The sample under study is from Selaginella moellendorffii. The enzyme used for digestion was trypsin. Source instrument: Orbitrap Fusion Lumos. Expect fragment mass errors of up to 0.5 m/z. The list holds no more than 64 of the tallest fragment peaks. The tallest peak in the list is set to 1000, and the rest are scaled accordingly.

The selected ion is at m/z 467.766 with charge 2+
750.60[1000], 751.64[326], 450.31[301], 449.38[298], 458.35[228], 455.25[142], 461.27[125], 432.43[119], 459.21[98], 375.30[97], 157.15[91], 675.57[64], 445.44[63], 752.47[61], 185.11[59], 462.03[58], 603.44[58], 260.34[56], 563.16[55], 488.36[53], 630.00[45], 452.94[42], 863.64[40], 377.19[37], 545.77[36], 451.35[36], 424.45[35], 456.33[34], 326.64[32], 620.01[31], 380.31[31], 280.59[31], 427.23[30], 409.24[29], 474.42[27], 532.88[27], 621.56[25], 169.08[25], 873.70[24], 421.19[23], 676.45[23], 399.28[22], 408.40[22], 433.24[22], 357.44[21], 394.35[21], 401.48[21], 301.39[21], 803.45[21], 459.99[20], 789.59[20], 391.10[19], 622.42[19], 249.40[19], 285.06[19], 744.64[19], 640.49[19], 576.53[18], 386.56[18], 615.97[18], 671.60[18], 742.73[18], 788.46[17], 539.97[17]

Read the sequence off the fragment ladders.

In neutral form, the 2+ precursor at m/z 467.766 has a mass of 933.517 Da.

y-ion ladder, read starting at the C-terminus, from H2O plus a proton (19.018):
y2 260.34: +241.32 = possibly K/Q + L/I (order not shown)
y3 375.30: +114.96 = D
y4 488.36: +113.06 = L/I
y5 603.44: +115.08 = D
y6 750.60: +147.16 = F
y7 863.64: +113.04 = L/I
From the final y ion to the full peptide (MH+): 70.88 = A

Starting from a proton (1.007), the b series reads from the N-terminus:
b2 185.11: +184.10 = possibly A + L/I, or P + S (order not shown)
b? 675.57: +490.46 = a stretch that the mass alone does not identify
Remainder from the last b ion to MH+ minus water: 240.94 = possibly K/Q + L/I (order not shown)

These singly charged ions give only part of the sequence: ALFDLD[241.32 Da]. L is written for L/I.

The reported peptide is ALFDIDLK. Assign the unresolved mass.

Gap 241.32 -> LK (241.179)
Its calculated mass is 933.517 Da, and the precursor gives 933.517.

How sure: 0.99
Fragment annotation:
157.15,a(2)
185.11,b(2)
260.34,y(2)
375.30,y(3)
432.43,y(7)^2+
488.36,y(4)
603.44,y(5)
675.57,b(6)
676.45,b(6) 13C
750.60,y(6)
751.64,y(6) 13C
863.64,y(7)